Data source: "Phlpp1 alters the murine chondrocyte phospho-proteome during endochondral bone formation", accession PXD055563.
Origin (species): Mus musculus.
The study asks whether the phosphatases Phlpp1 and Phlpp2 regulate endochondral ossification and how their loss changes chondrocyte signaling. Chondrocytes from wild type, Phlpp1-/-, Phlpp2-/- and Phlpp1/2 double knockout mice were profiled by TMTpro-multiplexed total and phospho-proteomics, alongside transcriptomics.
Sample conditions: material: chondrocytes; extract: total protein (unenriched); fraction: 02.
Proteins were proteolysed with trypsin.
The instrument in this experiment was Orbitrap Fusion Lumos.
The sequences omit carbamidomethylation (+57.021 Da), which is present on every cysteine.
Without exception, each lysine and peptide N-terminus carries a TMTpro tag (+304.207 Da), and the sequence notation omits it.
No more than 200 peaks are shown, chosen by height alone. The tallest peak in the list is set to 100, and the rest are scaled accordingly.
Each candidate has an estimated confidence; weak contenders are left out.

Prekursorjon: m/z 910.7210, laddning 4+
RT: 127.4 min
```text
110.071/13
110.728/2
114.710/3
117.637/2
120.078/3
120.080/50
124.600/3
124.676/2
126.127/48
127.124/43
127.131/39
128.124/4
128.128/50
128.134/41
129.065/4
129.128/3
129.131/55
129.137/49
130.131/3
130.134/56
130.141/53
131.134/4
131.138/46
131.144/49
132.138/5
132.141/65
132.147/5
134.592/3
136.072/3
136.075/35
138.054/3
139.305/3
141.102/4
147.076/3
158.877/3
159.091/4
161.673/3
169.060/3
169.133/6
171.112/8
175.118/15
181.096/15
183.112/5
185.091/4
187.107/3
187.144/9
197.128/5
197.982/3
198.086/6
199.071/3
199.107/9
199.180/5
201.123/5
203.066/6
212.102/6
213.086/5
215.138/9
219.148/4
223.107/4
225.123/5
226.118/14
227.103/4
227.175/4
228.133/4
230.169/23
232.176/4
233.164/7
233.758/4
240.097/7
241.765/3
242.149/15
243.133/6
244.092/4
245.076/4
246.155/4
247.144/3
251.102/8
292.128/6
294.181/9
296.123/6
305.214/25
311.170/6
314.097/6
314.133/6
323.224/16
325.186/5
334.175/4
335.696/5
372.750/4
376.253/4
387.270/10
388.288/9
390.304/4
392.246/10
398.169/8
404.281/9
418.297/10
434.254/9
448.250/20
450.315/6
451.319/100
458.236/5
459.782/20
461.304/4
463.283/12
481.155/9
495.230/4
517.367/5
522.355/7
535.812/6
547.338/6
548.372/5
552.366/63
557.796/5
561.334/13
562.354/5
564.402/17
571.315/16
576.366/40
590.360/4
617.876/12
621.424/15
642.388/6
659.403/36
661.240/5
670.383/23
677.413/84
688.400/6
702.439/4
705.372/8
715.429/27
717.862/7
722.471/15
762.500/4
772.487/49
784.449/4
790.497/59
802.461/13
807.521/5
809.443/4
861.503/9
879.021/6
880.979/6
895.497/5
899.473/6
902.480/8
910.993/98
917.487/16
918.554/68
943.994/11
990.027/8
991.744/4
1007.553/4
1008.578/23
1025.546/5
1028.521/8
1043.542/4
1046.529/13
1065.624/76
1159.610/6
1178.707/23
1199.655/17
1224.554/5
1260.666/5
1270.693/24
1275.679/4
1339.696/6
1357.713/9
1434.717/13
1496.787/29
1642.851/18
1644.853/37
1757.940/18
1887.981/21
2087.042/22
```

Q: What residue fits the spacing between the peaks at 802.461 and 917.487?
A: The two peaks differ by 115.026; this matches aspartate (D), residue mass 115.027.

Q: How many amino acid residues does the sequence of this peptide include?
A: Residues: 26.

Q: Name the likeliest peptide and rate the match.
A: SALTIQFIQSYFVSDYDPTIEDSYTK, secure, 99%

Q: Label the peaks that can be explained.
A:
- y1, 451.319
- y2, 552.366
- y3, 715.429
- y4, 802.461
- y5, 917.487
- y6, 1046.529
- y7, 1159.610
- y8, 1260.666
- y9, 1357.713
- b1, 392.246
- b2, 463.283
- b3, 576.366
- b4, 677.413
- b5, 790.497
- b6, 918.554
- b7, 1065.624
- b8, 1178.707
- y4-H2O, 784.449
- y5-H2O, 899.473
- y6-H2O, 1028.521
- y9-H2O, 1339.696
- b4-H2O, 659.403
- b5-H2O, 772.487
- a3, 548.372
- a5, 762.500
- internal PT-CO, 171.112
- internal PT-H2O, 181.096
- internal DP-CO, 185.091
- internal VS, 187.107
- internal LT-CO, 187.144
- internal LT-H2O, 197.128
- internal PT, 199.107
- internal SD, 203.066
- internal DP, 213.086
- internal LT, 215.138
- internal FV-CO, 219.148
- internal SY-CO, 223.107
- internal IE-H2O, 225.123
- internal IQ, 242.149
- internal IE, 243.133
- internal ED, 245.076
- internal FV, 247.144
- internal SY, 251.102
- internal DPT-H2O, 296.123
- internal DPT, 314.133
- internal FVS, 334.175
- internal SYF, 398.169
- internal SDYD, 481.155
- imm. F, 120.080
- imm. Y, 136.075
- cleaved tag, 305.214
- reporter, 126.127
- reporter, 127.124
- reporter, 127.131
- reporter, 128.124
- reporter, 128.128
- reporter, 128.134
- reporter, 129.128
- reporter, 129.131
- reporter, 129.137
- reporter, 130.131
- reporter, 130.134
- reporter, 130.141
- reporter, 131.134
- reporter, 131.138
- reporter, 131.144
- reporter, 132.138
- reporter, 132.141
- reporter, 132.147

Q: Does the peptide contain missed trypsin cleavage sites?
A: Count: 0.

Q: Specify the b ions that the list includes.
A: b1, b2, b3, b4, b5, b6, b7 and b8.

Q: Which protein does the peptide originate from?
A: Ras-related protein R-Ras (Rras, P10833), residues 43 to 68.